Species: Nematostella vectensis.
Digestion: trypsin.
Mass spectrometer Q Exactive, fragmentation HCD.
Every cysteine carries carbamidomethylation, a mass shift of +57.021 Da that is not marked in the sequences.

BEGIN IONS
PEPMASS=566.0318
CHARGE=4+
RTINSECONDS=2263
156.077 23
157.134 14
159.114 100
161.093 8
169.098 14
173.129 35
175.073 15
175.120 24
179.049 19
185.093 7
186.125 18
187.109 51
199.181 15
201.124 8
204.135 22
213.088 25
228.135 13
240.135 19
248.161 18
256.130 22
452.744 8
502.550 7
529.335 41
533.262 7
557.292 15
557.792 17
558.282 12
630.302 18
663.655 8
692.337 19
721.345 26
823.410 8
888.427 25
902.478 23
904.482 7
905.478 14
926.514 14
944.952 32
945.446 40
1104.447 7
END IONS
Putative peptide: VSSVNESRQDEEDEKPLATK (prob. 90%)
Calculated monoisotopic mass: 2260.0819 Da
Backbone bonds with an ion: 6 of 19
From protein: Uncharacterized protein (NEMVEDRAFT_v1g202784, A7RVK8)
Organism: Nematostella vectensis
Order taken from the database: S3-V4, N5-E6, S7-K15, P16-A18, T19-K20
Explained peaks: 159.114 is a2, 169.098 is b2-H2O, 175.073 is internal SS, 187.109 is b2, 248.161 is y2, 256.130 is b3-H2O, 529.335 is y5, 630.302 is y16^3+, 692.337 is y18^3+, 721.345 is y19^3+, 823.410 is y14^2+, 944.952 is y16^2+, 945.446 is y16^2+ M+1